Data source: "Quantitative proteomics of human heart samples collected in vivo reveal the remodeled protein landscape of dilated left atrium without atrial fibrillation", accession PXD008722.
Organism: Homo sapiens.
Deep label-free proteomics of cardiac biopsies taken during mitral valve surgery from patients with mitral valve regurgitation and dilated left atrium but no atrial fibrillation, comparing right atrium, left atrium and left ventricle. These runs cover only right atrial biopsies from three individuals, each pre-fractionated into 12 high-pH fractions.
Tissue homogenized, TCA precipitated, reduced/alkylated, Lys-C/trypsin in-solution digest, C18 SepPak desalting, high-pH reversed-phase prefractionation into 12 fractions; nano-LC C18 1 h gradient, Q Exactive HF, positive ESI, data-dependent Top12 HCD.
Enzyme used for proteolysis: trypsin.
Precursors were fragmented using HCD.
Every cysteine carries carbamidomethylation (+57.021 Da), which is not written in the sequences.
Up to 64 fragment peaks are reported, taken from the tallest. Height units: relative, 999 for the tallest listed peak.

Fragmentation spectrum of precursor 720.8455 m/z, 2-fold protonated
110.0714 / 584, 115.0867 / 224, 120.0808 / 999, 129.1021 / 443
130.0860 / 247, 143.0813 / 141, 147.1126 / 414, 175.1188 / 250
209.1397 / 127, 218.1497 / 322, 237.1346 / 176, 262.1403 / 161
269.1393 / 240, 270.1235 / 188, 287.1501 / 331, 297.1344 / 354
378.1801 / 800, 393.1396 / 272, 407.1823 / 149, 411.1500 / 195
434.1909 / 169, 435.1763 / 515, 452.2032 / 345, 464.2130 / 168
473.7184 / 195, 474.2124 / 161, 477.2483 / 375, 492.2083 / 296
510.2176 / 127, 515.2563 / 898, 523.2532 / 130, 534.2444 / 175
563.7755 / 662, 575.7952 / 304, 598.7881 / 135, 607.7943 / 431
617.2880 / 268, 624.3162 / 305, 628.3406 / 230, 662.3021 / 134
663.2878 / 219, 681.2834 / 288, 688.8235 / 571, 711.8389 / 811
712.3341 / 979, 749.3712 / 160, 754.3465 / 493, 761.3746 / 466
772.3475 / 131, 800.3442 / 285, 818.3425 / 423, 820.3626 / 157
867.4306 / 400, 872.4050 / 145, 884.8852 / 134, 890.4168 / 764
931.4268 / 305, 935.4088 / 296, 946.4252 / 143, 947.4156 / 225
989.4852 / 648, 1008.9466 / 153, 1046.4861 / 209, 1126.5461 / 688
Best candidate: QWHVEHFVCAK (prob. 0.99)
Modifications: only the fixed ones
Chemical formula: C66H93N19O16S
Monoisotopic mass: 1439.6768 Da
Precursor mass error: -0.3 ppm
Explained intensity: 62%
Precursor neutral mass: 1439.676 Da
Residues whose order the peaks leave open: Q1-W2
Peak annotations:
* 110.0714 = imm H
* 120.0808 = imm F
* 129.1021 = y1-18
* 130.0860 = y1-17
* 147.1126 = y1
* 209.1397 = HV-28 internal
* 218.1497 = y2
* 237.1346 = HV internal
* 287.1501 = a2
* 297.1344 = b2-18
* 378.1801 = y3
* 434.1909 = b3-18
* 435.1763 = b3-17
* 452.2032 = b3
* 473.7184 = b7-18^2
* 474.2124 = b7-17^2
* 477.2483 = y4
* 523.2532 = b8-18^2
* 534.2444 = b4-17
* 563.7755 = y9^2
* 624.3162 = y5
* 662.3021 = b5-18
* 663.2878 = b5-17
* 711.8389 = parent-18^2
* 712.3341 = parent-17^2
* 761.3746 = y6
* 800.3442 = b6-17
* 872.4050 = y7-18
* 890.4168 = y7
* 946.4252 = b7-18
* 947.4156 = b7-17
* 989.4852 = y8
* 1046.4861 = b8-17
* 1126.5461 = y9